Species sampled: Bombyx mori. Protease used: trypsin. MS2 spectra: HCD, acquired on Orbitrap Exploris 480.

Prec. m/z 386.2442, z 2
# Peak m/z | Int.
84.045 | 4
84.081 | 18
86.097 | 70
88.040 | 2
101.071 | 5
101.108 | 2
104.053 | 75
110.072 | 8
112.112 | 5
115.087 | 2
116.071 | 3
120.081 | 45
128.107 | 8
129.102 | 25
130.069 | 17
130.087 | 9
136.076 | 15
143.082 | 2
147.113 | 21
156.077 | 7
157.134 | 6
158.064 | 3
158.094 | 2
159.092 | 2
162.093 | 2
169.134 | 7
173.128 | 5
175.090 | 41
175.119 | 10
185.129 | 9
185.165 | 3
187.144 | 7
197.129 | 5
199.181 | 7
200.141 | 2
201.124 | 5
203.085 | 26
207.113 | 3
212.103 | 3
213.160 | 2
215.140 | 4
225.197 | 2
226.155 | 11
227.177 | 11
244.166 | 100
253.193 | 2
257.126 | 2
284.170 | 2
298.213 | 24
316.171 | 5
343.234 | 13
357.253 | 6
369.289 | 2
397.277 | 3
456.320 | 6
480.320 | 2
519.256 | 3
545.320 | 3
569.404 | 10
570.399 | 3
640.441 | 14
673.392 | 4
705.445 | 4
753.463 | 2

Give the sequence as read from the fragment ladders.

Precursor m/z = 386.2442, charge = 2+, neutral mass = 770.474 Da.

Starting from water plus a proton (19.018), the y series reads from the C-terminus:
y1 147.113: +128.095 = K
y2 244.166: +97.053 = P
y3 343.234: +99.068 = V
y4 456.320: +113.086 = L/I
y5 569.404: +113.084 = L/I
y6 640.441: +71.037 = A
Between the last y ion and the whole peptide (MH+): 131.04 = M

From the N-terminus, the b series, with one proton (1.007) as its origin:
b2 203.085: +202.078 = a gap that fits A + M, or D + S, or T + T (order open)
b3 316.171: +113.086 = L/I

Sequence matched: MALLVPK (theoretical mass 770.472 Da). The masses do not tell L from I, so that choice is not read from the ladders.

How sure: secure
Peak identities: 147.113 [y1], 244.166 [y2], 343.234 [y3], 456.320 [y4], 569.404 [y5], 640.441 [y6], 203.085 [b2], 316.171 [b3], 129.102 [y1-18], 130.087 [y1-17], 226.155 [y2-18], 175.090 [a2], 157.134 [internal AL-28], 169.134 [internal VP-28], 185.129 [internal AL], 185.165 [internal LV-28], 197.129 [internal VP], 199.181 [internal LL-28], 213.160 [internal LV], 227.177 [internal LL], 298.213 [internal ALL], 84.081 [immonium K-17], 86.097 [immonium L/I], 101.108 [immonium K], 104.053 [immonium M]